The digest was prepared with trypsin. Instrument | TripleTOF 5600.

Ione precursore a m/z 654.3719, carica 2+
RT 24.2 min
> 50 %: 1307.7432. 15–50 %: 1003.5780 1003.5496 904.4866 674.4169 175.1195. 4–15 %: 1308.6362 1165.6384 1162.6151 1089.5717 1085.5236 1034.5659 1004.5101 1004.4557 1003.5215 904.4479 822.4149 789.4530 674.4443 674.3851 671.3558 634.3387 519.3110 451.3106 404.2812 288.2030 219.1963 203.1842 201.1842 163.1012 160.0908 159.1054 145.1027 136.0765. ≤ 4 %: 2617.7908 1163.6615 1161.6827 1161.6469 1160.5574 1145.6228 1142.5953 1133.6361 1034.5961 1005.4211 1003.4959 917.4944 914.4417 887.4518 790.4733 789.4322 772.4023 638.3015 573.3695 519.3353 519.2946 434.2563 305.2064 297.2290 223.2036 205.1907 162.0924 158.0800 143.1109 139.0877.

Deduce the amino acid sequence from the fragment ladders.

Precursor m/z 654.3719 at 2+ works out to 1306.729 Da neutral mass.

y-ion series, C-terminus onward, starting at 19.018 (water plus a proton):
y1 175.1195: +156.1017 = R
y ion 573.3695: +398.2500 = a gap (residues unknown)
y ion 674.4169: +101.0474 = T
y ion 789.4530: +115.0361 = D
y ion 904.4866: +115.0336 = D
Delta (MH+ - last y): 403.25 = V with the terminal +304.21

b ions read from the N-terminal end; the starting point is a proton (1.007):
b1 404.2812: +403.2739 = V with the terminal +304.21
b2 519.3110: +115.0298 = D
b3 634.3387: +115.0277 = D
b5 822.4149: +188.0762 = a mass that would fit G + M, or S + T
b7 1034.5659: +212.1510 = a mass that would fit L/I + V
b8 1133.6361: +99.0702 = V
Remainder from the last b ion to MH+ minus water: 156.09 = R

From b 822.4149, y 573.3695 and the neutral mass: 87.04 = S

Sequence with mass gaps: (itraq8)-VDDTS[212.1510]VR.

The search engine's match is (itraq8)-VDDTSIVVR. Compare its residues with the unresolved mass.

- IV: calculated 212.152, observed 212.1510
Peptide mass: 1306.740 Da (calculated).

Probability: 99%
Fragment assignments: y1 175.1195; y5 573.3695; y6 674.4169; y7 789.4530; y8 904.4866; b1 404.2812; b2 519.3110; b3 634.3387; b5 822.4149; b7 1034.5659; b8 1133.6361; y8-17 887.4518; b6-18 917.4944; p 1307.7432